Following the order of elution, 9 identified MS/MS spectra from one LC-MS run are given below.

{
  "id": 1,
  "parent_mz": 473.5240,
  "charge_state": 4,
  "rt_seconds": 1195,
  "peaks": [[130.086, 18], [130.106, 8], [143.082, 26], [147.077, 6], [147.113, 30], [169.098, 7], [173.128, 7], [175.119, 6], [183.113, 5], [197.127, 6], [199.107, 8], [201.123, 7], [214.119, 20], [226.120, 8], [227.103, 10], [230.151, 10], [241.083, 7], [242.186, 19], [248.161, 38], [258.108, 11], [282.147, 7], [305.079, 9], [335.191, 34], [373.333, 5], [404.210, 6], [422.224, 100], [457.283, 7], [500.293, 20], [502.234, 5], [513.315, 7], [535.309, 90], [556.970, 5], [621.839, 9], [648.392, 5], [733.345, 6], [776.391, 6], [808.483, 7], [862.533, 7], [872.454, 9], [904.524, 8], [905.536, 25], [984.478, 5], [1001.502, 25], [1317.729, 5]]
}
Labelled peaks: {"y1": 147.11, "y2": 248.16, "y3": 335.19, "y4": 422.22, "y5": 535.31, "y6": 648.39, "b2": 242.19, "b10^2": 621.84, "y1-NH3": 130.09, "y2-H2O": 230.15, "y4-H2O": 404.21, "int IS-CO": 173.13, "int IS-H2O": 183.11, "int PE-CO": 199.11, "int IS": 201.12, "int PE": 227.10, "int QE": 258.11}
Potential peptides:
1) LKNKKPEFQEIISSTK isolated at M+1 (confidence 90%)
PTMs: none
Matched intensity: 61%
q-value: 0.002
Precursor neutral mass: 1890.067 Da (M+1 peak)

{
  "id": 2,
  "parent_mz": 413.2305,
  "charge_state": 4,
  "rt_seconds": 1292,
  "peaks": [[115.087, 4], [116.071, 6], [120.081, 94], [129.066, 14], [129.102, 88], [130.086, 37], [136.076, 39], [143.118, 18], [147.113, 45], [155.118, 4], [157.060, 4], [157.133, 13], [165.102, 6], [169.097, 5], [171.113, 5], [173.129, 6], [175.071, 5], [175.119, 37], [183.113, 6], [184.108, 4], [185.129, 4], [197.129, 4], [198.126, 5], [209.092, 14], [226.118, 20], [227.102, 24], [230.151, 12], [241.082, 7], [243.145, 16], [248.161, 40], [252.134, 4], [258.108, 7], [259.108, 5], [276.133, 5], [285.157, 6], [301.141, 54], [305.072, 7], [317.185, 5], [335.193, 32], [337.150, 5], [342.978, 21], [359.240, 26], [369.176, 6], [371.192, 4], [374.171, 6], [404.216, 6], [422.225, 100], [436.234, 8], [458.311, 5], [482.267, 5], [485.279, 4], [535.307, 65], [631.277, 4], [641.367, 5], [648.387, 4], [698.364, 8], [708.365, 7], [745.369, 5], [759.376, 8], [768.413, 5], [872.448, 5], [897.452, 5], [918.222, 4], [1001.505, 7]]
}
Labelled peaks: {"y1": 147.11, "y2": 248.16, "y3": 335.19, "y4": 422.23, "y5": 535.31, "y6": 648.39, "b2": 243.15, "b8": 1001.51, "y1-H2O": 129.10, "y1-NH3": 130.09, "y2-H2O": 230.15, "y2-NH3^2": 116.07, "y3-H2O": 317.19, "y4-H2O": 404.22, "b2-NH3": 226.12, "int SS-H2O": 157.06, "int SS": 175.07, "int PE-H2O": 209.09, "int PE": 227.10, "int QE": 258.11, "int FQ": 276.13, "int QEI": 371.19, "int PEF": 374.17, "imm F": 120.08}
Potential peptides:
1) NKKPEFQEIISSTK isolated at M+1 (confidence 99%)
PTMs: none
Matched intensity: 62%
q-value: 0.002
Precursor neutral mass: 1648.893 Da (M+1 peak)

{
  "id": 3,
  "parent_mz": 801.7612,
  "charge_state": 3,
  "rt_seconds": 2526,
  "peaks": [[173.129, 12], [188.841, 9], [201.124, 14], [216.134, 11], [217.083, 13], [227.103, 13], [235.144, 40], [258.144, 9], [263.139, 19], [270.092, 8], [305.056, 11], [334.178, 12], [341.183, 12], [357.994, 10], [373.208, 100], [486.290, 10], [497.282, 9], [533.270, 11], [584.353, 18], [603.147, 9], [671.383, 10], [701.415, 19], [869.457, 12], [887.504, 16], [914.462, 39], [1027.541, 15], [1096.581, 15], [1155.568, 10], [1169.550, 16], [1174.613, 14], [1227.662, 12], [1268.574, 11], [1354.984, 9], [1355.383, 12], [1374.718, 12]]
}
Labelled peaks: {"y3": 373.21, "y4": 486.29, "y6": 701.42, "y7": 887.50, "y10": 1174.61, "y12": 1374.72, "b6": 584.35, "b7": 671.38, "b9": 914.46, "b10": 1027.54, "b12": 1227.66, "y2-H2O": 258.14, "b11-H2O": 1096.58, "int LS-CO": 173.13, "int LS": 201.12, "int SK": 216.13, "int SE": 217.08, "int PE": 227.10}
Potential peptides:
1) RVSAGLSENLSLSEAWSKIPEK isolated at M+2 (confidence 90%)
PTMs: none
Matched intensity: 62%
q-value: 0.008
Precursor neutral mass: 2402.262 Da (M+2 peak)

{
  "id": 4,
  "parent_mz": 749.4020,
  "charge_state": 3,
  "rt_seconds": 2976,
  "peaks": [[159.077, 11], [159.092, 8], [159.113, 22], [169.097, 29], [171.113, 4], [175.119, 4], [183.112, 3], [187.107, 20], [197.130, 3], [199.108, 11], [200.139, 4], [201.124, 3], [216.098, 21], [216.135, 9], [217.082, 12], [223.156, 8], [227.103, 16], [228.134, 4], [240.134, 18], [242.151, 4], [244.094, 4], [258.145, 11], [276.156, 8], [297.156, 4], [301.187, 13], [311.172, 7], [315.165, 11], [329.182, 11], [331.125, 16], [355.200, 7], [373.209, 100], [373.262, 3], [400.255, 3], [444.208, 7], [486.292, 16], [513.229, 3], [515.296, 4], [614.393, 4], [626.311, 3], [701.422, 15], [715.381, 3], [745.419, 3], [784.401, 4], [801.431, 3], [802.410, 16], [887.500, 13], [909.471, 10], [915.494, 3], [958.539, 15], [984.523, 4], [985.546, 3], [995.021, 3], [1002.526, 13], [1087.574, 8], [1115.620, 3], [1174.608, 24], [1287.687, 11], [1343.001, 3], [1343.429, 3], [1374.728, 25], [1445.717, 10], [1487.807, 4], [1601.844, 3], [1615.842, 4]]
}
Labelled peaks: {"y2": 276.16, "y3": 373.21, "y4": 486.29, "y5": 614.39, "y6": 701.42, "y7": 887.50, "y8": 958.54, "y9": 1087.57, "y10": 1174.61, "y11": 1287.69, "y12": 1374.73, "y13": 1487.81, "y14": 1601.84, "y14^2": 801.43, "y16^2": 909.47, "b2": 187.11, "b3": 258.15, "b4": 315.17, "y3-H2O": 355.20, "b2-H2O": 169.10, "b3-H2O": 240.13, "b4-H2O": 297.16, "b7-H2O": 626.31, "a2": 159.11, "int SA": 159.08, "int GL": 171.11, "int LS-H2O": 183.11, "int PE-CO": 199.11, "int NL-CO": 200.14, "int LS": 201.12, "int SAG": 216.10, "int SK": 216.14, "int SE": 217.08, "int PE": 227.10, "int NL": 228.13, "int AGL": 242.15, "int EN": 244.09, "int SAGL": 329.18, "int SEN": 331.13, "int LSEN": 444.21, "int WSKI": 515.30, "imm W": 159.09}
Potential peptides:
1) VSAGLSENLSLSEAWSKIPEK isolated at M+1 (confidence 99%)
PTMs: none
Matched intensity: 81%
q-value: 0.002
Precursor neutral mass: 2245.184 Da (M+1 peak)

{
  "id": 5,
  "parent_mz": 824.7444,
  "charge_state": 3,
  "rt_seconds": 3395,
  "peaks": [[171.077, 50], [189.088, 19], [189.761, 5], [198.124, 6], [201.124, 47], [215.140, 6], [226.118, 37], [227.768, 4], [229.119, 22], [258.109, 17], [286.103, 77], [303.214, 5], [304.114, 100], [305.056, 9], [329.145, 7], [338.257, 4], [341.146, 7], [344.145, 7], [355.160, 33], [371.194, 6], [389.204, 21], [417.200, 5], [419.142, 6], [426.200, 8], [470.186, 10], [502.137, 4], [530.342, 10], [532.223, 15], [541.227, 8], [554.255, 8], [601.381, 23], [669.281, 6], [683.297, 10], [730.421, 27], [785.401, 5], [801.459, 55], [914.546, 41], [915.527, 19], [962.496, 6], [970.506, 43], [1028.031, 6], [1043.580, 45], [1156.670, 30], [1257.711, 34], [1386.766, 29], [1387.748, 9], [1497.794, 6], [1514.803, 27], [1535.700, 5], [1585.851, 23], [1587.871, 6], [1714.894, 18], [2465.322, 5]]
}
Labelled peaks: {"y2": 303.21, "y4": 530.34, "y5": 601.38, "y6": 730.42, "y7": 801.46, "y8": 914.55, "y9": 1043.58, "y10": 1156.67, "y11": 1257.71, "y12": 1386.77, "y13": 1514.80, "y14": 1585.85, "y15": 1714.89, "y17^2": 970.51, "y18^2": 1028.03, "b2": 189.09, "b3": 304.11, "b4": 417.20, "b5": 532.22, "y13-NH3": 1497.79, "b2-H2O": 171.08, "b3-H2O": 286.10, "a4": 389.20, "int PQ-CO": 198.12, "int DI-CO": 201.12, "int TL": 215.14, "int PQ": 226.12, "int DI": 229.12, "int QE": 258.11, "int QEA": 329.15, "int DPQ": 341.15, "int DID": 344.15, "int PQE": 355.16, "int PQEA": 426.20, "int DPQE": 470.19, "int PQEAQ": 554.26, "int PQEAQE": 683.30}
Potential peptides:
1) STDIDPQEAQETLEIAEANLRK isolated at M+1 (confidence 99%)
PTMs: none
Matched intensity: 90%
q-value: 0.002
Precursor neutral mass: 2471.211 Da (M+1 peak)

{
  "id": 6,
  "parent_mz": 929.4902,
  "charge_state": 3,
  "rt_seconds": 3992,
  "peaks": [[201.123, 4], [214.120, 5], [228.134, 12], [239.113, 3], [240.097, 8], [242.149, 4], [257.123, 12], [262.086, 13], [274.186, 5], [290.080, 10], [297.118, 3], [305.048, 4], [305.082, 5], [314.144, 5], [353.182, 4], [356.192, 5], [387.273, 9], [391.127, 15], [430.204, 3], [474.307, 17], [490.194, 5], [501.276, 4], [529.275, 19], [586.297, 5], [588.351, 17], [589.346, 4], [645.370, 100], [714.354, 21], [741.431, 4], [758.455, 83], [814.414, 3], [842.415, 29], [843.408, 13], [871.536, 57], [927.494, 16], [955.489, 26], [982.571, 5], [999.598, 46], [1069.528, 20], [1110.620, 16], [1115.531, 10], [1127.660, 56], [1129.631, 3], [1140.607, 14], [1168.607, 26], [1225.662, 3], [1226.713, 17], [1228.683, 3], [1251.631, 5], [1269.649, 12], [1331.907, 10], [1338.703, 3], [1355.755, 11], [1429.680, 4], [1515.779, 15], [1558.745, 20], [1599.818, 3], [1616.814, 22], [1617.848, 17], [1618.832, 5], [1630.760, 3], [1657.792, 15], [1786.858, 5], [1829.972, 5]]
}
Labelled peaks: {"y2": 274.19, "y3": 387.27, "y4": 474.31, "y5": 588.35, "y6": 645.37, "y7": 758.46, "y8": 871.54, "y9": 999.60, "y10": 1127.66, "y11": 1226.71, "y12": 1355.76, "y13": 1515.78, "y14": 1616.81, "y16": 1829.97, "b4": 430.20, "b5": 529.28, "b6": 586.30, "b7": 714.35, "b8": 842.42, "b9": 955.49, "b10": 1069.53, "b11": 1168.61, "b12": 1269.65, "b13": 1429.68, "b14": 1558.75, "b15": 1657.79, "y7-NH3": 741.43, "y9-NH3": 982.57, "y10-NH3": 1110.62, "y14-NH3": 1599.82, "b12-H2O": 1251.63, "a5": 501.28, "a8": 814.41, "a11": 1140.61, "int TV": 201.12, "int NV": 214.12, "int IN": 228.13, "int QI": 242.15, "int QQ": 257.12, "int TC[Carbamidomethyl]": 262.09, "int C[Carbamidomethyl]E": 290.08, "int GQQ": 314.14, "int QIN": 356.19, "int TC[Carbamidomethyl]E": 391.13, "int VTC[Carbamidomethyl]E": 490.19}
Potential peptides:
1) GRDTVGQQINVTC[Carbamidomethyl]EVQQLLGNSLVR isolated at M+2 (confidence 99%)
PTMs: carbamidomethylation on C13
Matched intensity: 87%
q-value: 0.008
Precursor neutral mass: 2785.449 Da (M+2 peak)

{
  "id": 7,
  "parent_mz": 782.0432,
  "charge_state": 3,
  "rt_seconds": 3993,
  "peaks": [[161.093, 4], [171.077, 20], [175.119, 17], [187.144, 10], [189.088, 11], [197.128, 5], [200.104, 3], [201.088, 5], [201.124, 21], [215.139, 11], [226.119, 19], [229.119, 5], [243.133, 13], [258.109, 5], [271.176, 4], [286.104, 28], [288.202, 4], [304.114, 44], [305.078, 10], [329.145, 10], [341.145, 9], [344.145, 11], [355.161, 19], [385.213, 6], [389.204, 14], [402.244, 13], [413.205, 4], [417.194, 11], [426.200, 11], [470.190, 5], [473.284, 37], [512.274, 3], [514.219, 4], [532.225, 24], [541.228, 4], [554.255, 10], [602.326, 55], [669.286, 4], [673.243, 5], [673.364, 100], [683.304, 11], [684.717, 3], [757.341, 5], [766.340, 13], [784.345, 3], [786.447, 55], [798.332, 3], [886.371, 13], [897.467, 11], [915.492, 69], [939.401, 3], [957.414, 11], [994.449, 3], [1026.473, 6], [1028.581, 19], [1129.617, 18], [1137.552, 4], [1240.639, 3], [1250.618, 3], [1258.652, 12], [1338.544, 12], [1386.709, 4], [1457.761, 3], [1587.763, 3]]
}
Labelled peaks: {"y1": 175.12, "y2": 288.20, "y3": 402.24, "y4": 473.28, "y5": 602.33, "y6": 673.36, "y7": 786.45, "y8": 915.49, "y9": 1028.58, "y10": 1129.62, "y11": 1258.65, "y12": 1386.71, "y13": 1457.76, "b2": 189.09, "b3": 304.11, "b4": 417.19, "b5": 532.23, "b7": 757.34, "b8": 886.37, "b9": 957.41, "y2-NH3": 271.18, "y3-NH3": 385.21, "y8-H2O": 897.47, "y11-H2O": 1240.64, "b2-H2O": 171.08, "b3-H2O": 286.10, "b5-H2O": 514.22, "b9-H2O": 939.40, "a2": 161.09, "a4": 389.20, "int TL-CO": 187.14, "int TL-H2O": 197.13, "int AQ": 200.10, "int EA": 201.09, "int DI-CO": 201.12, "int TL": 215.14, "int PQ": 226.12, "int DI": 229.12, "int LE": 243.13, "int QE": 258.11, "int QEA": 329.15, "int DPQ": 341.15, "int DID": 344.15, "int PQE": 355.16, "int PQEA": 426.20, "int DPQE": 470.19, "int PQEAQ": 554.26, "int PQEAQE": 683.30}
Potential peptides:
1) STDIDPQEAQETLEIAEANLR isolated at M+1 (confidence 95%)
2) STDIDPQEAQ[Deamidated]ETLEIAEANLR (confidence 5%)
A deamidated peptide is hard to tell from a heavier isotope of the unmodified one.
PTMs: none
Matched intensity: 90%
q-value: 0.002
Precursor neutral mass: 2343.108 Da (M+1 peak)

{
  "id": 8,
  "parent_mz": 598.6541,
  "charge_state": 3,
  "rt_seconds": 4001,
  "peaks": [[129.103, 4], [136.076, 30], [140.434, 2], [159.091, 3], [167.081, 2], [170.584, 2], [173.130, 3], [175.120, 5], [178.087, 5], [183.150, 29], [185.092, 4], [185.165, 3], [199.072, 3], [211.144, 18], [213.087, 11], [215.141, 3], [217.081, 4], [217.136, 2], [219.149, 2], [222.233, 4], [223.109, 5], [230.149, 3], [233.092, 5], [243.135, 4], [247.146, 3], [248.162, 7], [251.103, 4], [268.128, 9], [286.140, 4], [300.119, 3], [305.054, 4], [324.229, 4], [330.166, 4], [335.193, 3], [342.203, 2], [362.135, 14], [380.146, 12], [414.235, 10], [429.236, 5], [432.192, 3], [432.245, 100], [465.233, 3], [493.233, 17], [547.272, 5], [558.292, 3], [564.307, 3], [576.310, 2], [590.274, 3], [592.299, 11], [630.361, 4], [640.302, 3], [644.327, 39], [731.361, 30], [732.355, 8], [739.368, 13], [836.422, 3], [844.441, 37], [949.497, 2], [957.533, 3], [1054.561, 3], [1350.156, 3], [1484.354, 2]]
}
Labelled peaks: {"y2": 248.16, "y3": 335.19, "y4": 432.25, "y5": 547.27, "y6": 644.33, "y7": 731.36, "y8": 844.44, "y9": 957.53, "b2": 251.10, "b3": 380.15, "b4": 493.23, "b5": 592.30, "b6": 739.37, "b7": 836.42, "b8": 949.50, "y1-H2O": 129.10, "y2-H2O": 230.15, "y3-H2O^2": 159.09, "y4-H2O": 414.24, "b2-H2O": 233.09, "b3-H2O": 362.14, "a2": 223.11, "a4": 465.23, "a5": 564.31, "int SP-H2O": 167.08, "int PI-CO": 183.15, "int SP": 185.09, "int SE-H2O": 199.07, "int PI": 211.14, "int PD": 213.09, "int EI-CO": 215.14, "int SE": 217.08, "int VF-CO": 219.15, "int EI": 243.14, "int VF": 247.15, "int PST-H2O": 268.13, "int PST": 286.14, "int SPD": 300.12, "int PIL": 324.23, "int SEI": 330.17, "int EIV": 342.20, "int SEIV": 429.24, "imm Y": 136.08}
Potential peptides:
1) YSEIVFPILSPDPSTK isolated at M+1 (confidence 99%)
PTMs: none
Matched intensity: 88%
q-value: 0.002
Precursor neutral mass: 1792.940 Da (M+1 peak)

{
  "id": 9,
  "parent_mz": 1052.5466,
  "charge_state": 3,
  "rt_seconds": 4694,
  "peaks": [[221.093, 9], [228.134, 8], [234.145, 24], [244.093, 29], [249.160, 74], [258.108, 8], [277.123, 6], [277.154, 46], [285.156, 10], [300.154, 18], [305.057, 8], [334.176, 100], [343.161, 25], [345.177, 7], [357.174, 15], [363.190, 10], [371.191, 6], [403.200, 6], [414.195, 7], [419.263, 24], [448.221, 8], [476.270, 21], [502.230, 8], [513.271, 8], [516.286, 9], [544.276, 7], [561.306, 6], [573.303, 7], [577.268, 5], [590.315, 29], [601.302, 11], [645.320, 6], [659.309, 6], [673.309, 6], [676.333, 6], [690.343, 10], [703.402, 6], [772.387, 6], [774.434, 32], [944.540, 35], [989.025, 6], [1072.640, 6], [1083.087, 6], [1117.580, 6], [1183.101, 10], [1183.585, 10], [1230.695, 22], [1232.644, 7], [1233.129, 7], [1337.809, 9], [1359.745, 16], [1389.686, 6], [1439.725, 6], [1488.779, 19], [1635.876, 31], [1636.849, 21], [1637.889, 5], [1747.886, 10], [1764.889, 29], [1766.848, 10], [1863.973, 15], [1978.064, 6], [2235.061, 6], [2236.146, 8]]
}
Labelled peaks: {"y2": 234.15, "y3": 363.19, "y4": 476.27, "y5": 590.32, "y6": 703.40, "y7": 774.43, "y9": 944.54, "y10": 1072.64, "y12": 1230.70, "y13": 1359.75, "y14": 1488.78, "y15": 1635.88, "y16": 1764.89, "y17": 1863.97, "y18^2": 989.03, "y21^2": 1117.58, "y22^2": 1183.10, "y23^2": 1232.64, "b2": 277.15, "b3": 334.18, "b5": 561.31, "b6": 690.34, "b13": 1389.69, "y3-H2O": 345.18, "y16-NH3": 1747.89, "b5-NH3": 544.28, "b6-NH3": 673.31, "b7-NH3": 772.39, "a2": 249.16, "int YG": 221.09, "int LN": 228.13, "int NE": 244.09, "int AGE": 258.11, "int GLN": 285.16, "int GEL": 300.15, "int NEV": 343.16, "int LNE": 357.17, "int AGEL": 371.19, "int GLNE": 414.20, "int YGLN": 448.22}
Potential peptides:
1) IYGLNEVMAGELVEFEEGTKGIALNLESK isolated at M+2 (confidence 99%)
PTMs: none
Matched intensity: 79%
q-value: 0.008
Precursor neutral mass: 3154.618 Da (M+2 peak)

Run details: Protein cleavage by trypsin. The spectra come from Q Exactive HF, and fragmentation was by HCD.